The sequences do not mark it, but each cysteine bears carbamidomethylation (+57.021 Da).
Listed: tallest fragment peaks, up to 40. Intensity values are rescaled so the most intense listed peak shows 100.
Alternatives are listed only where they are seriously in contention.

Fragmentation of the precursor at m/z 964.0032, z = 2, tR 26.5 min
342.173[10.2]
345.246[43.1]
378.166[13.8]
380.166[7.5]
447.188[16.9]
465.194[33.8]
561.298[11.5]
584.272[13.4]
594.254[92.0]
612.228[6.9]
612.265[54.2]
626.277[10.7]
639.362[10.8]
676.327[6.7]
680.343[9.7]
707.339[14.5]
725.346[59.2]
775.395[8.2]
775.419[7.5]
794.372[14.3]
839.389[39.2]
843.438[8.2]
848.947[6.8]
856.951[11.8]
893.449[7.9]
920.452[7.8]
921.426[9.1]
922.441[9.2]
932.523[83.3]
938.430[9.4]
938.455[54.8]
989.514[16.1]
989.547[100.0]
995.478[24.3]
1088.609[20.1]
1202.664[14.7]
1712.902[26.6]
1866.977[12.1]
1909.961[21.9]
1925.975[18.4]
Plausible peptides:
1) DVYSFLNVGPPVYMVVK, probability 99%
Mods: none | Formula: C92H139N19O24S | Calculated mass: 1925.9961 Da | Error: -2.2 ppm | Matched intensity: 79% | Bonds covered: 10 of 16 | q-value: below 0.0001 | Source protein: NPC intracellular sterol transporter 1-related protein 1 (NCR1, Q12200) | Location: 792-808 | Protein's organism: Saccharomyces cerevisiae | Precursor neutral mass: 1925.992 Da | Residues the ladder does not order: D1-V2, P10-V12, Y13-M14, V15-K17
What each peak is: y3 345.246, b3 378.166, b4-H2O 447.188, b4 465.194, a5 584.272, b5-H2O 594.254, b5 612.265, y5 639.362, b6-H2O 707.339, b6 725.346, y14(2+) 775.419, b7 839.389, y15(2+) 856.951, b8-H2O 920.452, b8-NH3 921.426, y8 932.523, b8 938.455, y9 989.547, b9 995.478, y10 1088.609, y11 1202.664, y15 1712.902

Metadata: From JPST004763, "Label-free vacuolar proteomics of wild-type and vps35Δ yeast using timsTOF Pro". The sample is from Saccharomyces cerevisiae. The sample: strain: BY4741; material: isolated vacuoles; genotype: vps35 deletion; time: stationary phase. Enzymatic digestion was performed using trypsin. Data were collected on timsTOF Pro.